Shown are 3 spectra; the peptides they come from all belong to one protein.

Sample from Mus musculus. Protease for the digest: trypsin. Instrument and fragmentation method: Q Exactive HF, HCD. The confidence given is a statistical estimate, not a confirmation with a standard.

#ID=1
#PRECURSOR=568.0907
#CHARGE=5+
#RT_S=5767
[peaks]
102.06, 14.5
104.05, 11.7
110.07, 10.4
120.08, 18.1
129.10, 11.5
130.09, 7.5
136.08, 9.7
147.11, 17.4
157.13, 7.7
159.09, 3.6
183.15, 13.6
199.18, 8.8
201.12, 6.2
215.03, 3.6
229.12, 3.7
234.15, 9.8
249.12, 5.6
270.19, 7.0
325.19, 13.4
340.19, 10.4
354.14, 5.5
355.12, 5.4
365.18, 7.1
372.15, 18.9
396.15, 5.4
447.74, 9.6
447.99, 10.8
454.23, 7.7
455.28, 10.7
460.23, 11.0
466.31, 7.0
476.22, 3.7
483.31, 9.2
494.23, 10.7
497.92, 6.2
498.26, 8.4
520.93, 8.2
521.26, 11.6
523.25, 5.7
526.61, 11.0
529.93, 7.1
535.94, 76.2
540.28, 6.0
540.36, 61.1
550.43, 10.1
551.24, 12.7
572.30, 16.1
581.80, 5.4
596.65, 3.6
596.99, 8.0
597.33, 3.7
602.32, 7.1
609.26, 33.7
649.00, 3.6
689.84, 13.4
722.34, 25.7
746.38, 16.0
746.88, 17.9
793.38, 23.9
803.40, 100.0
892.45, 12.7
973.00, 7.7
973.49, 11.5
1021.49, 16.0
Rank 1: RIPVMYQHHTDLNPIEVAIDEMSK - confident
What each peak is:
102.06,Imm-E
104.05,Imm-M
110.07,Imm-H
129.10,y1-H2O
130.09,y1-NH3
136.08,Imm-Y
147.11,y1
201.12,int DL-CO
229.12,int DL
234.15,y2
270.19,b2
325.19,int LNP
340.19,int PIE
354.14,int HTD
365.18,y3
454.23,int NPIE
460.23,b11+++
466.31,b4
476.22,y4-H2O
494.23,y4
497.92,b12+++
498.26,b12+++ 13C
535.94,b13+++
581.80,b9++
609.26,y5
649.00,b16+++
689.84,b11++
722.34,y6
746.38,b12++
746.88,b12++ 13C
793.38,y7
803.40,b13++
892.45,y8
973.00,b16++
1021.49,y9

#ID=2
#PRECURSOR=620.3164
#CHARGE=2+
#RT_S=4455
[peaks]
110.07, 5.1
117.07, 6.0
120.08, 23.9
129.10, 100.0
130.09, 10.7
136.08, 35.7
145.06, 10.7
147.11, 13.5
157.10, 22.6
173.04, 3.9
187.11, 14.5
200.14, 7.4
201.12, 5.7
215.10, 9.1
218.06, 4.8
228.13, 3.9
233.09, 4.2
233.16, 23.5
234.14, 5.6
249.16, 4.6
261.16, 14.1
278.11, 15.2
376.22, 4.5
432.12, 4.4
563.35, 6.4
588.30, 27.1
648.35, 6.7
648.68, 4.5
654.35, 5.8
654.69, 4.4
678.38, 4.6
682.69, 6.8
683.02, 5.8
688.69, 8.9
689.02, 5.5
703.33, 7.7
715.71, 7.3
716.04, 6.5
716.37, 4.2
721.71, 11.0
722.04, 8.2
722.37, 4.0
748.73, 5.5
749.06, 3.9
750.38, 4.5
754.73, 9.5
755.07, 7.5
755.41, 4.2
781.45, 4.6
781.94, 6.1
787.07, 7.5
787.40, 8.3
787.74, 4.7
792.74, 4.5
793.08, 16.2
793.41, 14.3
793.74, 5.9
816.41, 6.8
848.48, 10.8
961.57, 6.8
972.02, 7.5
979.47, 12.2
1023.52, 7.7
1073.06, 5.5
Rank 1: LFYLDPDTQK - confident
What each peak is:
120.08,Imm-F
129.10,y1-H2O
130.09,y1-NH3
136.08,Imm-Y
147.11,y1
233.16,a2
261.16,b2
376.22,y3
588.30,y5
703.33,y6
816.41,y7
979.47,y8

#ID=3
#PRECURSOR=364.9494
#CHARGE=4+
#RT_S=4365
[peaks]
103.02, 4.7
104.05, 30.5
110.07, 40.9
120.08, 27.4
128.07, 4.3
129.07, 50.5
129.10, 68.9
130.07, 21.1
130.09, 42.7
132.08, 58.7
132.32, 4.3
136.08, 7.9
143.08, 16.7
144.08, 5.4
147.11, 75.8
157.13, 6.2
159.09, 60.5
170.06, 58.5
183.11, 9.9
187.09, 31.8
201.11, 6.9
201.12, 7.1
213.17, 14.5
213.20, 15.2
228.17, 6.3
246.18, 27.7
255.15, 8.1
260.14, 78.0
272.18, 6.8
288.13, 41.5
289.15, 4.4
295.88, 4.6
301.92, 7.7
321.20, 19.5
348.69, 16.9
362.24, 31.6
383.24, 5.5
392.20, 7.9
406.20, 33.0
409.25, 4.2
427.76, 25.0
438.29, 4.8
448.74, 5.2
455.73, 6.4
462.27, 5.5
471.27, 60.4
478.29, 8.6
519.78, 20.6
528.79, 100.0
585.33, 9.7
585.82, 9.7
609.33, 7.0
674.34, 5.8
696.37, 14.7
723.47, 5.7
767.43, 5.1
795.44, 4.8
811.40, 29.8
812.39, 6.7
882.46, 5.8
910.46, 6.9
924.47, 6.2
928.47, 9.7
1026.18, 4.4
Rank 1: TWLDSMARIHVK - confident
What each peak is:
104.05,Imm-M
110.07,Imm-H
129.10,y1-H2O
130.09,y1-NH3
147.11,y1
159.09,Imm-W
228.17,y2-H2O
246.18,y2
260.14,a2
288.13,b2
362.24,y6++
383.24,y3
427.76,y7++
462.27,y8-H2O++
471.27,y8++
519.78,y9-H2O++
528.79,y9++
585.33,y10++
723.47,y6

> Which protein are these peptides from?
Dedicator of cytokinesis protein 9 (Dock9, Q8BIK4).